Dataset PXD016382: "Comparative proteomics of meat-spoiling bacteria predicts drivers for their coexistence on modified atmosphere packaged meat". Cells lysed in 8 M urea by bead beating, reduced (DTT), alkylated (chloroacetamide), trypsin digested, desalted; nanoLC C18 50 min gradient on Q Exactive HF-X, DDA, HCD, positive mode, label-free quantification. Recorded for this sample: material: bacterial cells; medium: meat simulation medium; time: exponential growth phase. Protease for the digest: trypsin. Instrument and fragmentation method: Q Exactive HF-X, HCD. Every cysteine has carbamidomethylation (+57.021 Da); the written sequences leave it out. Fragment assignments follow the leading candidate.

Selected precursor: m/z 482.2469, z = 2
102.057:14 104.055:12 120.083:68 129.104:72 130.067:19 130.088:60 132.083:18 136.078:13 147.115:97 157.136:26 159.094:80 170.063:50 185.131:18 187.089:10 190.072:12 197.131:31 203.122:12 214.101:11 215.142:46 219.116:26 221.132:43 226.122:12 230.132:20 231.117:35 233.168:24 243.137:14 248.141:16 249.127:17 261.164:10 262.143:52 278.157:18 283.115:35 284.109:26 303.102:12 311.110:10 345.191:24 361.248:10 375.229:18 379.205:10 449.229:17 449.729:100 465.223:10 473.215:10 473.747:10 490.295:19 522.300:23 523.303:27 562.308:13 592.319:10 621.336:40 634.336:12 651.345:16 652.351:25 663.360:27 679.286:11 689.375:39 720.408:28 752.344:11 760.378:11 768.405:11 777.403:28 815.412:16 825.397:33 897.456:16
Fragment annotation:
mz,ion
147.12,y(1) +K
278.16,y(2) +M
562.31,y(5) +GNL
663.36,y(6) +T
777.40,y(7) +N
129.10,y(1)-18
130.09,y(1)-17
760.38,y(7)-17
284.11,b(2)-17
104.06,imm(M)
159.09,imm(W)
Best candidate: WNTGNLMK (99%)
Modifications: none
Calculated mass: 962.4644 Da
Bond coverage: 5 of 7
Protein match: Magnesium-transporting ATPase, P-type 1 (mgtA, A0A5F0MDN8)
Species: Carnobacterium divergens